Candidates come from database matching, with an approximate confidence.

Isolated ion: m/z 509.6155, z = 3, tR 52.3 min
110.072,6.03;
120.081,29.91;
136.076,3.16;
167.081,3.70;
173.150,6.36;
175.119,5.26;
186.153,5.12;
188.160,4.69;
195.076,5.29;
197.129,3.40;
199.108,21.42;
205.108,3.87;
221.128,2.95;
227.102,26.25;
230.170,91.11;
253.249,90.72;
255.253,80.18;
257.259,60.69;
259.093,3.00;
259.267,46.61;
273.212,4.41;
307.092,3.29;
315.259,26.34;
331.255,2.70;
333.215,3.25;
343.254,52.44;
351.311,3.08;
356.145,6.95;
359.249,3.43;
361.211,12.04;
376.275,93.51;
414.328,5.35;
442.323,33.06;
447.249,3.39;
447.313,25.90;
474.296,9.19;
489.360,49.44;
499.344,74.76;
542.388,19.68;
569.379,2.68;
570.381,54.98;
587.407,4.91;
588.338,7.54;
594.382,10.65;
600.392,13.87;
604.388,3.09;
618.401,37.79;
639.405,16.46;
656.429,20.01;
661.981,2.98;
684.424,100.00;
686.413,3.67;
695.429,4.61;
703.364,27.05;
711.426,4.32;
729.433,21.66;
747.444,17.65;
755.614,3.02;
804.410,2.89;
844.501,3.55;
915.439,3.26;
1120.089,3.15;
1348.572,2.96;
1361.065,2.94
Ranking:
* [TMT6plex]-MLNDETFAK[TMT6plex] (confidence 0.99)
Theoretical neutral mass: 1525.8216 Da
Matched intensity: 25%
Backbone bonds with an ion: 8 of 8
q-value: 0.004
Protein: D-3-phosphoglycerate dehydrogenase (KIW84_065891, A0A9D4WGM7)
Protein positions: 260-268
Organism: Pisum sativum
Order taken from the database: none
Peak annotations:
376.275 y1
230.170 whole tag
120.081 imm. F
703.364 b4
447.313 y2
361.211 b1
594.382 y3
474.296 b2
588.338 b3
695.429 y4
359.249 y1-NH3
915.439 b6-H2O
333.215 a1
Another precursor seems to contribute: [TMT6plex]-IVGANPEELK[TMT6plex]/3 at m/z 509.98, with b2 442.323, y2 489.360, b3 499.344, b4 570.381, y3 618.401, b5 684.424, y4 747.444, y5 844.501

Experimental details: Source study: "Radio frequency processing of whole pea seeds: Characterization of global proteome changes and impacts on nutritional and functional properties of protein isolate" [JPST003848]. This sample is of Lathyrus oleraceus subsp. oleraceus origin. Conditions of this sample: material: seed protein isolate. Enzyme used for proteolysis: trypsin. The instrument in this experiment was Q Exactive.